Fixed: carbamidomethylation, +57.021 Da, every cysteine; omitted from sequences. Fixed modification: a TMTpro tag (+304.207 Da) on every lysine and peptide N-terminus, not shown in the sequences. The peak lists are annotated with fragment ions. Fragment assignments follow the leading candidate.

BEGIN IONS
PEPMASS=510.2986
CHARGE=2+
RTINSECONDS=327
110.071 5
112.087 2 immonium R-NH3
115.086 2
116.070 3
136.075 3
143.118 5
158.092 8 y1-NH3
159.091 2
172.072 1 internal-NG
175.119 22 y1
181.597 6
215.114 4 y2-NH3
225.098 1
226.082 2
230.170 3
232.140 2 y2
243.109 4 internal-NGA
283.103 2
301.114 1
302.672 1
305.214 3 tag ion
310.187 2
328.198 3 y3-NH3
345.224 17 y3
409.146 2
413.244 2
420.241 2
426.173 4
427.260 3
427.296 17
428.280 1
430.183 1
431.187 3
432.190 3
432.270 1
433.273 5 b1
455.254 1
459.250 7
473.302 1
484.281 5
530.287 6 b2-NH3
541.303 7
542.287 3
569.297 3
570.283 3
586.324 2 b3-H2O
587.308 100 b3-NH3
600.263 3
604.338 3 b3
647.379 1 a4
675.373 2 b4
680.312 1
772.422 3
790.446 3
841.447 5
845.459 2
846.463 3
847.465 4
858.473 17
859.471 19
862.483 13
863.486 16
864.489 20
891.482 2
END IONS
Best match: QNGAIGR (fairly high)
Mods: only the fixed ones
Molecular formula: C36[13C]7H75N13[15N]2O13
Mass error: -1.7 ppm
Share of listed intensity explained: 46%
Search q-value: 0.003
From protein: ATP-dependent RNA helicase DHX15 (Dhx15, O35286)
Position in protein: 409-415
Precursor neutral mass: 1018.583 Da

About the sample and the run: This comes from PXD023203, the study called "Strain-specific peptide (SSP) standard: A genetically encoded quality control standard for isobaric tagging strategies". The biological material was derived from Mus musculus. Experimental condition: material: liver; mixed channels: liver from 8 mouse strains (129S1/SvImJ, A/J, C57BL/6J, CAST/EiJ, NOD/ShiLtJ, NZO/HlLtJ, PWK/PhJ, WSB/EiJ). Protease: trypsin. The measurements used Orbitrap Eclipse as the mass spectrometer and HCD for fragmentation.